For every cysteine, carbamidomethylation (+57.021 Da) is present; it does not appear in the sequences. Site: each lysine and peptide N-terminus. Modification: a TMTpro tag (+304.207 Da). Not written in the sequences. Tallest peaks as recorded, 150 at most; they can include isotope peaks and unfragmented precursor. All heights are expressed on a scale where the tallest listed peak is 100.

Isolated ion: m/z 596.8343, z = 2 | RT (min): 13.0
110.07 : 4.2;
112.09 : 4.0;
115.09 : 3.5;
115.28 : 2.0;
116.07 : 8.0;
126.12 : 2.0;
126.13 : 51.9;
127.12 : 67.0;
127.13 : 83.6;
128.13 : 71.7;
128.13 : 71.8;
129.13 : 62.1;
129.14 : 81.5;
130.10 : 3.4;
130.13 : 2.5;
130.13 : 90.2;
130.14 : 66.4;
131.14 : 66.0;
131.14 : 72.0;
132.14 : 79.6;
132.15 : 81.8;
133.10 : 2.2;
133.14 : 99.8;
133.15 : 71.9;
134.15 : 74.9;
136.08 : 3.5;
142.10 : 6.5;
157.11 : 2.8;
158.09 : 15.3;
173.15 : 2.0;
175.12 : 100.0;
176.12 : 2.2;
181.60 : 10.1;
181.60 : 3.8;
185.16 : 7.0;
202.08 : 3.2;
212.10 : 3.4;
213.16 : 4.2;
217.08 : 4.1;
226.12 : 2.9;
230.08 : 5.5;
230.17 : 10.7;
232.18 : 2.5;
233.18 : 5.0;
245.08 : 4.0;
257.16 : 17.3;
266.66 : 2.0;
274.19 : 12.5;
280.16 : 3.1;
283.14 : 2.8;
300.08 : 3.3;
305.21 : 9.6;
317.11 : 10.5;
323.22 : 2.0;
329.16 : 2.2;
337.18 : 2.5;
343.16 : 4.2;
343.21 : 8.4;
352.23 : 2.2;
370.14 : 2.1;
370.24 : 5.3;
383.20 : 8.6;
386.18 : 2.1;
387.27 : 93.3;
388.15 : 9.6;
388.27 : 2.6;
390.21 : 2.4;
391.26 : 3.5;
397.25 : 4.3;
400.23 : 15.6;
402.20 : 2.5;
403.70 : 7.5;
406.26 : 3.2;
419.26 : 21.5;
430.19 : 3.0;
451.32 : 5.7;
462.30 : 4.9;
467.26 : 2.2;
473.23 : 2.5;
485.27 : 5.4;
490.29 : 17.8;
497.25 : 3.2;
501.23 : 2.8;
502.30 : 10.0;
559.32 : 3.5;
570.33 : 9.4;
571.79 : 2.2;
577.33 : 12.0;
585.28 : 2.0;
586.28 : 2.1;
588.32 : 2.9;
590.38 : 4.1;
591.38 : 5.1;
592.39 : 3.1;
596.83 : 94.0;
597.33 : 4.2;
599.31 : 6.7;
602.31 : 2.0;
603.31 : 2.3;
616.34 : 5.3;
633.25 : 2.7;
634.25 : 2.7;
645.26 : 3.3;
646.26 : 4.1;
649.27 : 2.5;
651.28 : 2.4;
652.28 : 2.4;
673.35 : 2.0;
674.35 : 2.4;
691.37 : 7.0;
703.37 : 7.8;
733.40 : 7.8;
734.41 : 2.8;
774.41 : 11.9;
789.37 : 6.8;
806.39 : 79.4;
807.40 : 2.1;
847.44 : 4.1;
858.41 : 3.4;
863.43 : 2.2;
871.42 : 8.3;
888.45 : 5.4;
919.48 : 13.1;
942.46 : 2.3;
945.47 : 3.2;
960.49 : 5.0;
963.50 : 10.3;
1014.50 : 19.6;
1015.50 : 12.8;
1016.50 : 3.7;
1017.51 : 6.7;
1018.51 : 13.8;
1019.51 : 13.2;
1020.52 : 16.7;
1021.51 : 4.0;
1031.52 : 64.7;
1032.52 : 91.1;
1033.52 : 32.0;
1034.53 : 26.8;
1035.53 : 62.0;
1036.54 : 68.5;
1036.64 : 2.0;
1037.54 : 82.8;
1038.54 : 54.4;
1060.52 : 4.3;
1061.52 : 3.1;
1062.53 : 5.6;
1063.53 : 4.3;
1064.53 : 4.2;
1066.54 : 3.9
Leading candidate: NASNDIVR [0.99]
Modifications: only the fixed ones
Formula: C43[13C]7H86N14[15N]2O17
Error: +0.7 ppm
Matched intensity: 67%
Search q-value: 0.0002
Protein match: 26S proteasome non-ATPase regulatory subunit 1 (Psmd1, Q3TXS7)
Order not shown by the fragments: none
Fragment annotation:
175.12 → y1
274.19 → y2
387.27 → y3
502.30 → y4
616.34 → y5
703.37 → y6
774.41 → y7
419.26 → b1
490.29 → b2
577.33 → b3
691.37 → b4
806.39 → b5
919.48 → b6
157.11 → y1-18
158.09 → y1-17
257.16 → y2-17
370.24 → y3-17
485.27 → y4-17
599.31 → y5-17
559.32 → b3-18
674.35 → b4-17
789.37 → b5-17
391.26 → a1
462.30 → a2
588.32 → parent-17^2+
596.83 → parent^2+
317.11 → int(SND)
343.16 → int(NDI)
388.15 → int(ASND)
430.19 → int(SNDI)
112.09 → imm(R-17)
305.21 → whole tag
126.12 → tag reporter
126.13 → tag reporter
127.12 → tag reporter
127.13 → tag reporter
128.13 → tag reporter
128.13 → tag reporter
129.13 → tag reporter
129.14 → tag reporter
130.13 → tag reporter
130.13 → tag reporter
130.14 → tag reporter
131.14 → tag reporter
131.14 → tag reporter
132.14 → tag reporter
132.15 → tag reporter
133.14 → tag reporter
133.15 → tag reporter
134.15 → tag reporter
176.12 → y1 M+1
388.27 → y3 M+1
597.33 → parent^2+ M+1
807.40 → b5 M+1

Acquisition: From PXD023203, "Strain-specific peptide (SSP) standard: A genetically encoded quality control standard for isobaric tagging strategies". Sampled organism(s): Mus musculus. Recorded for this sample: material: liver; mixed channels: liver from 8 mouse strains (129S1/SvImJ, A/J, C57BL/6J, CAST/EiJ, NOD/ShiLtJ, NZO/HlLtJ, PWK/PhJ, WSB/EiJ). The enzyme used for digestion was trypsin. Fragmentation by HCD; spectra measured on Orbitrap Eclipse.